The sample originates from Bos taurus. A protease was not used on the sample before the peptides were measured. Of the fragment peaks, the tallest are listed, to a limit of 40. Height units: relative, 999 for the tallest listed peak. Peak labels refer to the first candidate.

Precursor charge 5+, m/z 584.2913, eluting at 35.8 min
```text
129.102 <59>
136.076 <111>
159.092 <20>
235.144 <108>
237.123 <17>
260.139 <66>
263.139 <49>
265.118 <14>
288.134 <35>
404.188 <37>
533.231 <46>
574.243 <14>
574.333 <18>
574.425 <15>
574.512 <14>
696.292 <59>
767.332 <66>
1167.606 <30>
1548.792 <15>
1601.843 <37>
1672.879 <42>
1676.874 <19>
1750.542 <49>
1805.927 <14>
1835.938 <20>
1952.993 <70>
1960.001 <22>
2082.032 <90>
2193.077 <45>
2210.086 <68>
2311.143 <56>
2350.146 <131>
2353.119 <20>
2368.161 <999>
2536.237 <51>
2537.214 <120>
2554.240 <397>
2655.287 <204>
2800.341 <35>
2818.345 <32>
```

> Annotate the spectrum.
m/z 2368.161: y20
m/z 2554.240: y21
m/z 2655.287: y22
m/z 2350.146: y20-18
m/z 2537.214: y21-17
m/z 136.076: imm. Y
m/z 235.144: a2
m/z 2082.032: y17
m/z 1952.993: y16
m/z 2210.086: y18
m/z 767.332: y6
m/z 260.139: internal-TW-28
m/z 696.292: y5
m/z 2311.143: y19
m/z 2536.237: y21-18
m/z 263.139: b2
m/z 533.231: y4
m/z 2193.077: y18-17
m/z 404.188: y3
m/z 288.134: internal-TW
m/z 2800.341: y23-18
m/z 2818.345: y23
m/z 159.092: imm. W
m/z 1676.874: y14
m/z 237.123: internal-YT-28
m/z 1548.792: y13
m/z 1805.927: y15
m/z 265.118: internal-YT

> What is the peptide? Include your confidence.
1. VYTWGTQEFEKSKRKNPAAYENDR, 99%

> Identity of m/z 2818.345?
For m/z 2818.345, the assignment is y23: the last 23 residues (YTWGTQEFEKSKRKNPAAYENDR), charge 1+.